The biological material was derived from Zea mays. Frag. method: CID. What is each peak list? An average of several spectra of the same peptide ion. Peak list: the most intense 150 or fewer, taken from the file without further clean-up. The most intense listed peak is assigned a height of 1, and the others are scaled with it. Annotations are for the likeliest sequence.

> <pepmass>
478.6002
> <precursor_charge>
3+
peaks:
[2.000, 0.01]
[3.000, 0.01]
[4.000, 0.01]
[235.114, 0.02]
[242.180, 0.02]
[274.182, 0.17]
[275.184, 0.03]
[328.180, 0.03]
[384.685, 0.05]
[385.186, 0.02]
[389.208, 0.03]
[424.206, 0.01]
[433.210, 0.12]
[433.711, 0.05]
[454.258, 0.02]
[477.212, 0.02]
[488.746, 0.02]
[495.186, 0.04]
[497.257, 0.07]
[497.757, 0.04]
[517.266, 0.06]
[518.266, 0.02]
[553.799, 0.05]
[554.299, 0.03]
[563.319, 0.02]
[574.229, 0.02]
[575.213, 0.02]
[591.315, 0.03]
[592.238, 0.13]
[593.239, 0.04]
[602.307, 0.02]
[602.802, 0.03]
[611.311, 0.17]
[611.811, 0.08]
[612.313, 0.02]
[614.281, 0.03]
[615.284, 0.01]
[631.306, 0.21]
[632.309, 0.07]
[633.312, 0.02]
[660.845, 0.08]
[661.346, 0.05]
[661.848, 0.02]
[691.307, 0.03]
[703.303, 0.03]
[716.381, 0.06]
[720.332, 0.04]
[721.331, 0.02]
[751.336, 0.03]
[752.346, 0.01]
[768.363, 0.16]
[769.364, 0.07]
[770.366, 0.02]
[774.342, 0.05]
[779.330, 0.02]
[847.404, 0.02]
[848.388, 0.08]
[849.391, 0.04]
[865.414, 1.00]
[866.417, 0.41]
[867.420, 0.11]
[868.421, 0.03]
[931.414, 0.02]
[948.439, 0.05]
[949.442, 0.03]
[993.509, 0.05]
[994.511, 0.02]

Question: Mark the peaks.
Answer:
m/z 865.41: y7
m/z 866.42: y7 M+1
m/z 631.31: y5
m/z 611.31: y10++
m/z 274.18: y2
m/z 768.36: y6
m/z 592.24: int(PHNQD)
m/z 433.21: y7++
m/z 867.42: y7 M+2
m/z 660.85: y11++
m/z 611.81: y10++ M+1
m/z 848.39: y7-NH3
m/z 497.26: y8++
m/z 769.36: y6 M+1
m/z 632.31: y5 M+1
m/z 517.27: y4
m/z 384.69: y6++
m/z 553.80: y9++
m/z 661.35: y11++ M+1
m/z 433.71: y7++ M+1
m/z 993.51: y8
m/z 593.24: int(PHNQD) M+1
m/z 849.39: y7-NH3 M+1
m/z 495.19: int(HNQD)
m/z 497.76: y8++ M+1
m/z 554.30: y9++ M+1
m/z 868.42: y7 M+3
m/z 614.28: y5-NH3
m/z 691.31: int(PHNQDV)
m/z 275.18: y2 M+1
m/z 751.34: y6-NH3
m/z 328.18: b3
m/z 389.21: y3
m/z 602.80: y10-NH3++
m/z 235.11: int(PH)
m/z 612.31: y10++ M+2
m/z 661.85: y11++ M+2
m/z 385.19: y6++ M+1
m/z 994.51: y8 M+1
m/z 488.75: y8-NH3++
m/z 847.40: y7-H2O
m/z 454.26: int(DLKP)
m/z 242.18: int(LK)
m/z 518.27: y4 M+1
m/z 770.37: y6 M+2
m/z 477.21: int(PHNQ)
m/z 602.31: y10-H2O++
m/z 633.31: y5 M+2
m/z 615.28: y5-NH3 M+1
m/z 752.35: y6-NH3 M+1
m/z 424.21: y7-H2O++

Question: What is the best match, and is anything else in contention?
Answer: LVDLKPHNQDVR - 0.99